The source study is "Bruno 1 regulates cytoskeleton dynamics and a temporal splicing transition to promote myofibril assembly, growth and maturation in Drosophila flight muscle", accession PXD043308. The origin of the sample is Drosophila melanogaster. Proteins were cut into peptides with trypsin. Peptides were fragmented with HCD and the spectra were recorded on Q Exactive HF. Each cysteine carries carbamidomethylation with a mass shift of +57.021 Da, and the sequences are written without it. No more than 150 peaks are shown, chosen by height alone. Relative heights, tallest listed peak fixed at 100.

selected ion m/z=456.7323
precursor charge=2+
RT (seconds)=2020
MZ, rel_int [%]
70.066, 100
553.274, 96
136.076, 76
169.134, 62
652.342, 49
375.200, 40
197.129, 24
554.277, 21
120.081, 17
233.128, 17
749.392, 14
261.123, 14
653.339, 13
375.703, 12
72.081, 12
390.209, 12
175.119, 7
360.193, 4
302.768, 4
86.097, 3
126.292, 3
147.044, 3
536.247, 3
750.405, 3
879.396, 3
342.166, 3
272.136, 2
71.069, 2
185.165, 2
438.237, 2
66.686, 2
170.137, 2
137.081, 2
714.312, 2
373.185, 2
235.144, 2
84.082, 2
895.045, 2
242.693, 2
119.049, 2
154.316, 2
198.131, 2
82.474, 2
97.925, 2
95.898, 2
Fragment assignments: 175.12 is y1 +R, 390.21 is y3 +TN, 553.27 is y4 +Y, 652.34 is y5 +V, 749.39 is y6 +P, 375.20 is y6 2+, 261.12 is b2 +YP, 360.19 is b3 +V, 272.14 is y2-NH3, 373.19 is y3-NH3, 536.25 is y4-NH3, 233.13 is a2, 169.13 is internal PV-CO, 197.13 is internal PV, 70.07 is immonium P, 72.08 is immonium V, 136.08 is immonium Y, 71.07 is immonium P isotope, 137.08 is immonium Y isotope, 170.14 is internal PV-CO isotope, 198.13 is internal PV isotope, 375.70 is y6 2+ isotope, 554.28 is y4 isotope, 653.34 is y5 isotope
Rank 1: YPVYTNR - 99%
Modified residues: none
Molecular formula: C42H61N11O12
Cleavages seen: 5 of 6
Neutral mass: 911.450 Da